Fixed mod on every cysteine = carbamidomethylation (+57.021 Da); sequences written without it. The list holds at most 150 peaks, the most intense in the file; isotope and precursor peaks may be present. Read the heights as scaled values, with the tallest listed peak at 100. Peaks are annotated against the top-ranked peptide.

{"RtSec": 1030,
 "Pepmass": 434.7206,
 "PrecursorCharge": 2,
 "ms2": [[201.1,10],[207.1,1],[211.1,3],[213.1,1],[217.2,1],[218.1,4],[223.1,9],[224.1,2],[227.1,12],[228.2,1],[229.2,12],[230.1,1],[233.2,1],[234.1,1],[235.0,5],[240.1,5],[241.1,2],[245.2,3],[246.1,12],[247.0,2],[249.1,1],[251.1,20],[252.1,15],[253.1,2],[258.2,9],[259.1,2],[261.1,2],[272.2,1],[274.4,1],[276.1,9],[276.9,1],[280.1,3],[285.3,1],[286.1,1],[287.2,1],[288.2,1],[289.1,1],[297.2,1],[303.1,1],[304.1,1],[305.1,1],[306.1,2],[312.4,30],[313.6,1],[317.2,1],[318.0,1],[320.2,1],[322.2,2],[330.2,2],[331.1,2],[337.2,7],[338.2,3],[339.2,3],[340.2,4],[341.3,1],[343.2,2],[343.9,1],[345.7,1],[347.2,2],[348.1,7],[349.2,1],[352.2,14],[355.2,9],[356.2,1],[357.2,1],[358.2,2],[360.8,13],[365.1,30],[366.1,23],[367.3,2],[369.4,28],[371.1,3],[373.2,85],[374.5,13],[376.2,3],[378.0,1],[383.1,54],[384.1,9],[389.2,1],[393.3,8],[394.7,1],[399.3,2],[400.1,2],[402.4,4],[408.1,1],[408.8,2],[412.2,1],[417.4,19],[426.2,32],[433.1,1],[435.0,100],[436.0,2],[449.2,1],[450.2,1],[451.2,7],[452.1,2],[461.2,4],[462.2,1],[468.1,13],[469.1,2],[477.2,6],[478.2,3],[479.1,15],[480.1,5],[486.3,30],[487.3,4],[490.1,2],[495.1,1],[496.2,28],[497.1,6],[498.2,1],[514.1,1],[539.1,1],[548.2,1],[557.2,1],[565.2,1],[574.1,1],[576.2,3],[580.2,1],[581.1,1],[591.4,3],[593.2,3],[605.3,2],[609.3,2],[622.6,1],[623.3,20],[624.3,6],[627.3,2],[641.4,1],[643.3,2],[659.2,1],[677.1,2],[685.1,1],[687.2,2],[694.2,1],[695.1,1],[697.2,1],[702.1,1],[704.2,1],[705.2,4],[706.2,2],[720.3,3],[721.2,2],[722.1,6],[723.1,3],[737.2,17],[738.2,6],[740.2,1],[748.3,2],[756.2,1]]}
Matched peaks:
* 276.1 = y2 +EK
* 373.2 = y3 +P
* 486.3 = y4 +L
* 623.3 = y5 +H
* 312.4 = y5^2
* 737.2 = y6 +N
* 369.4 = y6^2
* 246.1 = b2 +MN
* 383.1 = b3 +H
* 496.2 = b4 +L
* 593.2 = b5 +P
* 258.2 = y2-18
* 605.3 = y5-18
* 229.2 = b2-17
* 365.1 = b3-18
* 479.1 = b4-17
* 576.2 = b5-17
* 705.2 = b6-17
* 218.1 = a2
* 355.2 = a3 or y3-18
* 468.1 = a4 or y4-18
* 384.1 = b3 isotope
* 480.1 = b4-17 isotope
* 487.3 = y4 isotope
* 497.1 = b4 isotope
* 624.3 = y5 isotope
* 706.2 = b6-17 isotope
* 738.2 = y6 isotope
Rank 1: MNHLPEK (secure)
Molecular formula: C37H61N11O11S
Share of listed intensity explained: 48%
Bonds covered: 5 of 6
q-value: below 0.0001
Protein match: Uncharacterized protein YwqG (ywqG, P96719)
Protein's organism: Bacillus subtilis
Order not shown by the fragments: E6-K7

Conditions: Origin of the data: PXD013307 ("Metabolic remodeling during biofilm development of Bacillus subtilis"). Derived from Bacillus subtilis subsp. subtilis NCIB 3610 = ATCC 6051 = DSM 10. The sample: strain: NCIB 3610; material: pellicle biofilm cells; time: 32 h. The digesting enzyme was trypsin. Note that fragmentation was by HCD. Fragment masses are of low resolution, good to about 0.5 m/z.